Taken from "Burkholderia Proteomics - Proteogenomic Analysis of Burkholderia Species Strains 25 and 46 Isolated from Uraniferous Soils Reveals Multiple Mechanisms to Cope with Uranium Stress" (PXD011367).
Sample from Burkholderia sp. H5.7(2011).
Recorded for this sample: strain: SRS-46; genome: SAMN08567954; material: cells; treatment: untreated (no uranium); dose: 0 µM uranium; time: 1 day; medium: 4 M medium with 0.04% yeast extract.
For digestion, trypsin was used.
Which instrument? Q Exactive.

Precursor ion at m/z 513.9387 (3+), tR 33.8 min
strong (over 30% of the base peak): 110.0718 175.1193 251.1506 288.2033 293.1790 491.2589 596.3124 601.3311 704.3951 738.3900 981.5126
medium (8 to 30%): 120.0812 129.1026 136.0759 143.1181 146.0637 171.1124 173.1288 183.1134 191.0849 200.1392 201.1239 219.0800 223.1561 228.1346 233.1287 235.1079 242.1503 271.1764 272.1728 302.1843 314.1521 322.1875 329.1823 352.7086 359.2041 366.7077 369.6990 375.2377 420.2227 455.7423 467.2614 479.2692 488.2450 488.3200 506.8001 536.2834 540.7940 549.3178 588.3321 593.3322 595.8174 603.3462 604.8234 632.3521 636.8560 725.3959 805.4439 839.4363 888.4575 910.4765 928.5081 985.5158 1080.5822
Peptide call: MSIQVAATHLESPR (secure, 99%)
PTMs: none
Chemical formula: C65H110N20O21S
Mass error: +4.4 ppm
Bond coverage: 12 of 13
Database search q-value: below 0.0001
Neutral mass: 1538.794 Da
Order not fixed by the main ion series: M1-S2
Explained peaks:
110.07 → imm(H)
143.12 → VA-CO internal
171.11 → VA internal
173.13 → SI-CO internal
175.12 → y(1)
183.11 → SI-H2O internal
191.08 → a(2)
200.14 → QV-CO internal
201.12 → SI internal
219.08 → b(2)
223.16 → HL-CO internal
228.13 → QV internal
242.15 → IQ internal
251.15 → HL internal
272.17 → y(2)
314.15 → b(3)-H2O
329.18 → SIQ internal
359.20 → y(3)
369.70 → y(6)^2
420.22 → y(7)^2
455.74 → y(8)^2
488.25 → y(4)
491.26 → y(9)^2
540.79 → y(10)^2
595.82 → y(11)-H2O^2
596.31 → y(11)-NH3^2
601.33 → y(5)
604.82 → y(11)^2
738.39 → y(6)
839.44 → y(7)
910.48 → y(8)
981.51 → y(9)
1080.58 → y(10)